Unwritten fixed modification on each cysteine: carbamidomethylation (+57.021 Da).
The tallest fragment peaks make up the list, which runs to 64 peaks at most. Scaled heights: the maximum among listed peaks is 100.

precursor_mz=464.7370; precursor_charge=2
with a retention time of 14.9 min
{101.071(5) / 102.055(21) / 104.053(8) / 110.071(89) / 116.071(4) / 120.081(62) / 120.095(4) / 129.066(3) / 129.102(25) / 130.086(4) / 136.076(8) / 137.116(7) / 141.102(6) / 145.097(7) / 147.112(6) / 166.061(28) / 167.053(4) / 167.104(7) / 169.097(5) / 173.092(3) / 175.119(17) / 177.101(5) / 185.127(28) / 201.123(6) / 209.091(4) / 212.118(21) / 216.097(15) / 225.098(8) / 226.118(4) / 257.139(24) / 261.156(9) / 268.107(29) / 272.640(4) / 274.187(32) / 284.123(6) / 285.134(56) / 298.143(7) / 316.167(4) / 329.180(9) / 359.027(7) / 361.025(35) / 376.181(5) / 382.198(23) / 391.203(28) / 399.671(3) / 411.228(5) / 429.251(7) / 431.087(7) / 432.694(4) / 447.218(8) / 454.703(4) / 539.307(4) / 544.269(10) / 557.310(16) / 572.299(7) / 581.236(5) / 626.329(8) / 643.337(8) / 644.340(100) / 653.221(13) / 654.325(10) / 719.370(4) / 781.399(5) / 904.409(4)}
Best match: FHSQLMR(+10.01), probability 0.99
Mods: a heavy SILAC label on R7; Formula: C34[13C]6H63N9[15N]4O10S; Calculated monoisotopic mass: 927.4624 Da; Explained intensity: 53%; Protein's organism: Homo sapiens; Order taken from the database: none
Interpreted peaks:
{101.071(5) imm Q / 102.055(21) unknown / 104.053(8) imm M / 110.071(89) imm H / 116.071(4) unknown / 120.081(62) imm F / 120.095(4) unknown / 129.066(3) unknown / 129.102(25) unknown / 130.086(4) unknown / 136.076(8) unknown / 137.116(7) unknown / 141.102(6) unknown / 145.097(7) unknown / 147.112(6) unknown / 166.061(28) unknown / 167.053(4) unknown / 167.104(7) unknown / 169.097(5) unknown / 173.092(3) unknown / 175.119(17) unknown / 177.101(5) unknown / 185.127(28) y1 / 201.123(6) unknown / 209.091(4) unknown / 212.118(21) unknown / 216.097(15) int SQ / 225.098(8) int HS / 226.118(4) unknown / 257.139(24) a2 / 261.156(9) unknown / 268.107(29) unknown / 272.640(4) unknown / 274.187(32) unknown / 284.123(6) unknown / 285.134(56) b2 / 298.143(7) unknown / 316.167(4) y2 / 329.180(9) int SQL / 359.027(7) unknown / 361.025(35) unknown / 376.181(5) unknown / 382.198(23) y6-H2O²⁺ / 391.203(28) y6²⁺ / 399.671(3) unknown / 411.228(5) unknown / 429.251(7) y3 / 431.087(7) unknown / 432.694(4) unknown / 447.218(8) unknown / 454.703(4) unknown / 539.307(4) unknown / 544.269(10) unknown / 557.310(16) y4 / 572.299(7) unknown / 581.236(5) unknown / 626.329(8) y5-H2O / 643.337(8) unknown / 644.340(100) y5 / 653.221(13) unknown / 654.325(10) unknown / 719.370(4) unknown / 781.399(5) y6 / 904.409(4) unknown}

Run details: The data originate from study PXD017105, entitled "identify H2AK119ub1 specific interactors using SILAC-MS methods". Organism: Homo sapiens. Experimental condition: strain: HEK293T; material: nuclear extract pull-down; extract: mononucleosome pull-down, in-gel digest; bait: H2AK119ub1 mononucleosome and unmodified H2A mononucleosome mixed. Digested with trypsin. Measured on Q Exactive (HCD).